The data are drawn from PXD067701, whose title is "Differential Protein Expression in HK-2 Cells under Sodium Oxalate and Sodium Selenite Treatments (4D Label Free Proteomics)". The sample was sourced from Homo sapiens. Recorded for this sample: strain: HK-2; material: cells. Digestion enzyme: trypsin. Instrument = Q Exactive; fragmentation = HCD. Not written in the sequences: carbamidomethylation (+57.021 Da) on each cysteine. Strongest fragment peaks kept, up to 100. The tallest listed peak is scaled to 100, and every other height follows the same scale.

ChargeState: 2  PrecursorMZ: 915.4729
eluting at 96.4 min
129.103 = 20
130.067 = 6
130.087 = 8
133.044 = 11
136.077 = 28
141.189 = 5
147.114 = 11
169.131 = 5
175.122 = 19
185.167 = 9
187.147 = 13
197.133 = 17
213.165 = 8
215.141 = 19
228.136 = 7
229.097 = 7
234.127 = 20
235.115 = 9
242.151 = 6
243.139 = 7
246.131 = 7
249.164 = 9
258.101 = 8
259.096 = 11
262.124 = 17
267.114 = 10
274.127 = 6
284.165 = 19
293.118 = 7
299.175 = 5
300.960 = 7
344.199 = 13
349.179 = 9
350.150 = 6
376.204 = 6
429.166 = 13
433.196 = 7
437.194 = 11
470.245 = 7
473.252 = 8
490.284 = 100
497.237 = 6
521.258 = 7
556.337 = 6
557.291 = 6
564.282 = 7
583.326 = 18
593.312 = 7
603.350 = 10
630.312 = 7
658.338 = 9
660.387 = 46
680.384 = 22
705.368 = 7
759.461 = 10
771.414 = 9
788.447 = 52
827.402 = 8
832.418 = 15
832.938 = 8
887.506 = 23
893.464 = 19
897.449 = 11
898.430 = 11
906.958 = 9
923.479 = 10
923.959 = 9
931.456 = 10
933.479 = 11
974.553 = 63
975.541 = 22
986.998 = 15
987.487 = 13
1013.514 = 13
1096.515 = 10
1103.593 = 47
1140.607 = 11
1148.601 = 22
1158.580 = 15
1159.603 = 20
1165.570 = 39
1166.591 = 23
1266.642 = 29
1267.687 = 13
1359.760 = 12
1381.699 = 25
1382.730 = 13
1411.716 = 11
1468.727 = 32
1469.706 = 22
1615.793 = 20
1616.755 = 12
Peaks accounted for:
mz,ion
136.077,Y immonium
175.122,y(1)+
187.147,a(2)+
197.133,b(2)-H2O+
215.141,b(2)+
228.136,int. VQ
293.118,int. YE
299.175,int. QGL
344.199,b(3)-H2O+
376.204,y(3)-NH3+
473.252,y(4)-NH3+
490.284,y(4)+
564.282,b(5)+
660.387,y(6)+
771.414,y(7)-NH3+
788.447,y(7)+
887.506,y(8)+
906.958,precursor-NH3++
974.553,y(9)+
1103.593,y(10)+
1266.642,y(11)+
1381.699,y(12)+
1468.727,y(13)+
1615.793,y(14)+
Call: ITFSDYESVQGLPAFR (0.99)
Calculated monoisotopic mass: 1828.8996 Da
Precursor error: +17.3 ppm
Matched intensity: 43%
Cleavages seen: 11 of 15
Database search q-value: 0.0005
Source protein: Lysosome membrane protein 2 (SCARB2, Q14108)
Protein positions: 279-294
Protein's organism: Homo sapiens
Measured neutral mass: 1828.931 Da
Peptide ends: one end was not made by the enzyme